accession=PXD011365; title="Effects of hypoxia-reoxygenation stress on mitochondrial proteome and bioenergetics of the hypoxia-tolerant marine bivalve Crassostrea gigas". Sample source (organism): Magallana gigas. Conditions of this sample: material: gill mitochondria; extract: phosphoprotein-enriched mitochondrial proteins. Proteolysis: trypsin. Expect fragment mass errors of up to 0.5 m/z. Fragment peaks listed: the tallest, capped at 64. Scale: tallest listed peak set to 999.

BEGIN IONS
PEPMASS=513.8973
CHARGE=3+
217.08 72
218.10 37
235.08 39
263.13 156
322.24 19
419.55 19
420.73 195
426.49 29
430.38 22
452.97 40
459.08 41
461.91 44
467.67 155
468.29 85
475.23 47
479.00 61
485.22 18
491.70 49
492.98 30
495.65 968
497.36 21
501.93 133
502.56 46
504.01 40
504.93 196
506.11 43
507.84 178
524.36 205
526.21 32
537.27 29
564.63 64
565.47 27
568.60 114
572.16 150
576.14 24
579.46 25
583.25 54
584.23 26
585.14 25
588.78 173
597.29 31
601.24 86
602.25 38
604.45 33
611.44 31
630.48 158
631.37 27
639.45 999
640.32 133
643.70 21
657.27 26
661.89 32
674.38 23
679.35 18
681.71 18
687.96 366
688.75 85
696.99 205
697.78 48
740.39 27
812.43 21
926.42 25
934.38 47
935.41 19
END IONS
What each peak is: 537.27 = y4, 674.38 = y5 +H, 934.38 = y7 +PY, 467.67 = y7^2, 524.36 = y8^2 +I, 588.78 = y9^2 +E, 639.45 = y10^2 +T, 696.99 = y11^2 +D, 263.13 = b2 +FD, 657.27 = y5-17, 630.48 = y10-18^2, 687.96 = y11-18^2, 475.23 = b4-18, 235.08 = a2, 507.84 = parent-18^3, 935.41 = y7+i
First choice: FDTEIPYHC(cam)TEK
Certainty: secure
Could also be: n/a
Chemical formula: C68H98N16O23S
Calculated mass: 1538.6711 Da
Mass error: -0.7 ppm